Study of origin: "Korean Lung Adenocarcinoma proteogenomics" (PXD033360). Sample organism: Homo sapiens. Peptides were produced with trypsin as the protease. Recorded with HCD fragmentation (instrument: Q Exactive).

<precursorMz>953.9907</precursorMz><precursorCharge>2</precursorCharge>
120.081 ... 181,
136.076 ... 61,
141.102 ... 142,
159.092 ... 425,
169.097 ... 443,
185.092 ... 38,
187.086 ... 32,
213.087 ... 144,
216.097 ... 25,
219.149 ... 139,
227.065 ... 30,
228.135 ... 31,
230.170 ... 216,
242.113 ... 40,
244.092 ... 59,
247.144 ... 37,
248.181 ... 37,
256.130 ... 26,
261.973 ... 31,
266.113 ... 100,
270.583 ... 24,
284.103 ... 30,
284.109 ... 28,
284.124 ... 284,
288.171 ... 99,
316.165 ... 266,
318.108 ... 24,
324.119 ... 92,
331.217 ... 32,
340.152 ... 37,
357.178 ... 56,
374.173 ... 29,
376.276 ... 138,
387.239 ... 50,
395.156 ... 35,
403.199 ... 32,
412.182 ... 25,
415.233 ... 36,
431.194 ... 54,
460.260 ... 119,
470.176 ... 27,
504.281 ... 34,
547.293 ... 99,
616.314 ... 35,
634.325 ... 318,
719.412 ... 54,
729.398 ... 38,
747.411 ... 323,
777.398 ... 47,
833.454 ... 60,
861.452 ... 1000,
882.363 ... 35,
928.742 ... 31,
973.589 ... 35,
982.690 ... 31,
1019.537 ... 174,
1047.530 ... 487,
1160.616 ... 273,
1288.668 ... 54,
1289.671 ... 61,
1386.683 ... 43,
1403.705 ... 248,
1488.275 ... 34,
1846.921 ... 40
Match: [+229.1629]-TESSLNWLQDPAFVA [99%]
Elemental formula: C84[13C]4H132N19[15N]O27
Monoisotopic mass: 1905.9675 Da
Protein: Semaphorin-4B (SEMA4B, Q9NPR2)
Protein positions: 228-242
Protein's organism: Homo sapiens
Cleavage: one end was not made by the enzyme
Explained peaks: {"b6": 861.452, "b7": 1047.530, "internal PA": 169.097, "W immonium": 159.092, "b5": 747.411, "b4": 634.325, "internal DPA": 284.124, "b8": 1160.616, "internal PAF": 316.165, "b10": 1403.705, "intact tag": 230.170, "F immonium": 120.081, "a7": 1019.537, "internal DP": 213.087, "internal PA-CO": 141.102, "internal FV-CO": 219.149, "b2": 460.260, "b3": 547.293, "b9 13C": 1289.671, "a6": 833.454, "internal QD": 244.092, "internal LQD": 357.178, "a5": 719.412, "b9": 1288.668, "internal DPAF": 431.194, "b10-NH3": 1386.683, "b5-H2O": 729.398, "internal DP-CO": 185.092, "internal FV": 247.144, "internal PAFV": 415.233, "b4-H2O": 616.314, "y5": 504.281, "b1": 331.217, "internal LN": 228.135, "internal QDPA": 412.182, "internal QD-CO": 216.097}